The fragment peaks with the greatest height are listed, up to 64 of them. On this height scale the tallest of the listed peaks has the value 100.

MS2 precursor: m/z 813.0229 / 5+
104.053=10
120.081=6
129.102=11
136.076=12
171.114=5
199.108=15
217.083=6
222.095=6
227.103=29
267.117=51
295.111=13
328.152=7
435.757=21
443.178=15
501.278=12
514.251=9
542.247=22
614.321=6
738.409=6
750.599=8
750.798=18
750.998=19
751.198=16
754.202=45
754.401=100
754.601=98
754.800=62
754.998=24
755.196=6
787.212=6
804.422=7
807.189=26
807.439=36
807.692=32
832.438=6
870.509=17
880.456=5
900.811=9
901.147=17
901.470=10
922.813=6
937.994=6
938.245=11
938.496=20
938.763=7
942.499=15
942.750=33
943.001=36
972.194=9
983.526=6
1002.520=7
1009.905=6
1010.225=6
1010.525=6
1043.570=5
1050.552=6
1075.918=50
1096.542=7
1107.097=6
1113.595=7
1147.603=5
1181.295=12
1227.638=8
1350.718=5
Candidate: MYPETDVPTITITEEKLEFVRNNLPEMPEEKLVR [weak, 45%]; or MYPETDVPTITITEEKIEFVRNNLPEMPEEKLVR [weak, 45%]
Neutral mass: 4060.078 Da
Fragment ions, taking the likeliest candidate:
m/z 754.401: y32 5+ isotope
m/z 754.601: y32 5+ 2nd isotope
m/z 754.800: y32 5+ 3rd isotope
m/z 267.117: a2
m/z 1075.918: y27 3+
m/z 754.202: y32 5+
m/z 542.247: int PETDV
m/z 435.757: y7 2+
m/z 938.496: y23 3+
m/z 870.509: y7
m/z 901.147: y22 3+ isotope
m/z 443.178: int PETD
m/z 295.111: b2
m/z 136.076: immonium Y
m/z 501.278: y8 2+
m/z 104.053: immonium M
m/z 972.194: y24 3+
m/z 900.811: y22 3+
m/z 1227.638: y10
m/z 328.152: int PET
m/z 614.321: y10 2+
m/z 983.526: y8-H2O
m/z 1107.097: y18 2+
m/z 738.409: y18 3+
m/z 120.081: immonium F
m/z 1050.552: y17 2+
m/z 1350.718: y22 2+
m/z 1043.570: y26 3+

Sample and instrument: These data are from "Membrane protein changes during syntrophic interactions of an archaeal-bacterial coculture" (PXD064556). The study covers Nitratidesulfovibrio vulgaris str. Hildenborough and Methanococcus maripaludis S2. The sample: treatment: monoculture; material: whole cells; medium: CCMA medium, anaerobic, 37 °C; time: stationary phase. Digest: trypsin. Tandem mass spectra were obtained on Orbitrap Exploris 480 by means of HCD fragmentation.